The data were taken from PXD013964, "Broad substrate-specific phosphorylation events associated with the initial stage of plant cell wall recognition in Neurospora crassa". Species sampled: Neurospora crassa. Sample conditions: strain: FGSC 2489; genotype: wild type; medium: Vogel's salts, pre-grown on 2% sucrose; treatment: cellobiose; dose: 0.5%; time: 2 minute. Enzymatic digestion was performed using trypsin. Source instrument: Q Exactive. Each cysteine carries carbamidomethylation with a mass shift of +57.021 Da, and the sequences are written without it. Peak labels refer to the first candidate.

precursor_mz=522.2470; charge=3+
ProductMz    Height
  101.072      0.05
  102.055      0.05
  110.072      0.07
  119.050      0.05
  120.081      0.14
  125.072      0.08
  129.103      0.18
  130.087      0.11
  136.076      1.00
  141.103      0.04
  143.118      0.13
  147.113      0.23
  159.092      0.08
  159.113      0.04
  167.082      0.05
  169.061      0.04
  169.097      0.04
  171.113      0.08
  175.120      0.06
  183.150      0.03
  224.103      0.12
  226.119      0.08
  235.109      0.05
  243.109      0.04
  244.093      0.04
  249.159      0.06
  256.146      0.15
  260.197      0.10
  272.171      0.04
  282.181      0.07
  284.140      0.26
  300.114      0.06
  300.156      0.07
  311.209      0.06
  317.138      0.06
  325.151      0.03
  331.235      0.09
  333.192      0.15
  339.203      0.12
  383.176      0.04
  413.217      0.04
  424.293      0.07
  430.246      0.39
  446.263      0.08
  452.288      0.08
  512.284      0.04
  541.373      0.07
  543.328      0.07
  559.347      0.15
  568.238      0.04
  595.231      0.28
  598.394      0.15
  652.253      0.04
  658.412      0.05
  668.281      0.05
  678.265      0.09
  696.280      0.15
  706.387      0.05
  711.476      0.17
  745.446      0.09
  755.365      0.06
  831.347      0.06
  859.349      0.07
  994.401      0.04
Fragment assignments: 147.113 y1 | 333.192 y2 | 430.246 y3 | 543.328 y4 | 272.171 y4^2+ | 706.387 y5 | 317.138 b2 | 595.231 b4 | 696.280 b5 | 859.349 b6 | 568.238 b8^2+ | 129.103 y1-18 | 130.087 y1-17 | 413.217 y3-17 | 300.114 b2-17 | 678.265 b5-18 | 668.281 a5 | 831.347 a6 | 256.146 int PW-28 | 284.140 int PW | 136.076 immonium Y | 159.092 immonium W
Candidates:
#1 CRYDTYYLPWK | 99%
Modifications: only the fixed ones | Elemental formula: C74H101N17O19S | Monoisotopic mass: 1563.7180 Da | Precursor error: +0.7 ppm | Cleavages seen: 8 of 10 | Observed mass: 1563.719 Da | Order not fixed by the main ion series: C1-R2, Y3-D4